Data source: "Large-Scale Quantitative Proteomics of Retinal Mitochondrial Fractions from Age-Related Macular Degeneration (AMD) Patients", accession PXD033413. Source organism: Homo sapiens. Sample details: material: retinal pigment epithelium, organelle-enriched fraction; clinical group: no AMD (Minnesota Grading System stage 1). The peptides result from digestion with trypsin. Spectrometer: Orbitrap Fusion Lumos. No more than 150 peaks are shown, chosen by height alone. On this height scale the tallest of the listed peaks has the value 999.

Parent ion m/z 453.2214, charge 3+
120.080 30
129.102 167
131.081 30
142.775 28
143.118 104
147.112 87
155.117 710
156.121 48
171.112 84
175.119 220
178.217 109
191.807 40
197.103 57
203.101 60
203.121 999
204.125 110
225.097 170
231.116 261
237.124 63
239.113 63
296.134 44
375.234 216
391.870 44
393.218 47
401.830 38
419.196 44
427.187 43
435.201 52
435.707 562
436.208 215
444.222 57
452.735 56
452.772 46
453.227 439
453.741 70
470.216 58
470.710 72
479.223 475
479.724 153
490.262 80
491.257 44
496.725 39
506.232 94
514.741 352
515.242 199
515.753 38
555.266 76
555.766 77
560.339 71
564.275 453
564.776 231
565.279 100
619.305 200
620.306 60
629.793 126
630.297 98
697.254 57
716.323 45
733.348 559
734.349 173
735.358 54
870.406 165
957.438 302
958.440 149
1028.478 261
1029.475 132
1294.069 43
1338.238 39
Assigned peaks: 175.12 y1 +R; 375.23 y3 +TV; 490.26 y4 +D; 619.31 y5 +E; 733.35 y6 +N; 870.41 y7 +H; 435.71 y7^2; 957.44 y8 +S; 479.22 y8^2; 1028.48 y9 +A; 514.74 y9^2; 564.28 y10^2 +V; 629.79 y11^2 +M; 231.12 b2 +VM; 237.12 y4-NH3^2; 716.32 y6-NH3; 470.22 y8-H2O^2; 470.71 y8-NH3^2; 506.23 y9-NH3^2; 555.27 y10-H2O^2; 555.77 y10-NH3^2; 203.12 a2; 143.12 internal-VA-CO; 171.11 internal-VA; 197.10 internal-SH-CO; 225.10 internal-SH; 296.13 internal-ASH; 204.13 a2+i; 436.21 y7^2+i; 479.72 y8^2+i; 515.24 y9^2+i; 564.78 y10^2+i; 565.28 y10^2+2i; 620.31 y5+i; 630.30 y11^2+i; 734.35 y6+i; 735.36 y6+2i; 958.44 y8+i; 1029.48 y9+i
Leading candidate: VMVASHNEDTVR 99%
PTMs: none; Monoisotopic mass: 1356.6456 Da; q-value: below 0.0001; Source protein: Proline dehydrogenase 1, mitochondrial (PRODH, O43272); Position in protein: 493-504; Measured neutral mass: 1356.642 Da; Stretches of unproven order: T10-V11